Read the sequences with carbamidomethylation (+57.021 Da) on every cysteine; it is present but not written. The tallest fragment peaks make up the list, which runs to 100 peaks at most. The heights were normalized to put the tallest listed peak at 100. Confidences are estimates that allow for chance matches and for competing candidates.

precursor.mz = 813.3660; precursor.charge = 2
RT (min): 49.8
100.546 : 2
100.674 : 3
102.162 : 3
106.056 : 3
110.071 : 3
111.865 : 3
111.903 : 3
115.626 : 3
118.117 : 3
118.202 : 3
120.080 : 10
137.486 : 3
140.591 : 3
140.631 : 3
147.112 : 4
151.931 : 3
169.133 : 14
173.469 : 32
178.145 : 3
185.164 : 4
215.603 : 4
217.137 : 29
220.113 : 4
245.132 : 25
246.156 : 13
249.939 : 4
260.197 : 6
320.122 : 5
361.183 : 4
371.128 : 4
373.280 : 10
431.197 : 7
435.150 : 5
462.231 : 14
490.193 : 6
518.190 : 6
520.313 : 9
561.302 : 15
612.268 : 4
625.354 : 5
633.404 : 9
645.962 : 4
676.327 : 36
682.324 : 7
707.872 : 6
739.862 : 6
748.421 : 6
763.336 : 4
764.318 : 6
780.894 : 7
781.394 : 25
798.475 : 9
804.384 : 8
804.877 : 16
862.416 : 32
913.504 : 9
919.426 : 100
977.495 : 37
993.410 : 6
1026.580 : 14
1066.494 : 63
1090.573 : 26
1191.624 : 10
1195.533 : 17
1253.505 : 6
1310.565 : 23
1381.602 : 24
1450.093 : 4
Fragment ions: y2+ +AR = 246.156 | y3+ +D = 361.183 | y4+ +T = 462.231 | y5+ +V = 561.302 | y6+ +D = 676.327 | y8+ +GW = 919.426 | y9+ +F = 1066.494 | y10+ +E = 1195.533 | y11+ +D = 1310.565 | y12+ +A = 1381.602 | b2+ +IM = 245.132 | b4+ +AD = 431.197 | a2+ = 217.137 | F immonium = 120.080
Interpretation: IMADEFGWDVTDAR - secure, 99%
Chemical formula: C71H104N18O24S
Theoretical neutral mass: 1624.7192 Da
Backbone bonds with an ion: 10 of 13
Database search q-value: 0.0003
Source protein: Elongation factor 2 (eft2b, B6JXX7)
Protein's organism: Schizosaccharomyces japonicus
Precursor neutral mass: 1624.717 Da

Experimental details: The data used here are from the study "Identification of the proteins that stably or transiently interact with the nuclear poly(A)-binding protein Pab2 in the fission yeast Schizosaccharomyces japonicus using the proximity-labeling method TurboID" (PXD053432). Sample: Schizosaccharomyces japonicus. Cells lysed in RIPA buffer; biotinylated proteins captured on streptavidin beads, trypsin-digested, desalted on SOLAµ plates; label-free nanoLC-MS/MS (Easy-nLC 1200, 60-min C18 gradient) on Orbitrap Fusion; MaxQuant search. The sample: material: vegetative cells; genotype: Pab2-TurboID fusion; treatment: bait: Pab2-TurboID proximity labeling; extract: streptavidin enrichment of biotinylated proteins. The sample was digested using trypsin. Peptides were fragmented with HCD and the spectra were recorded on Orbitrap Fusion.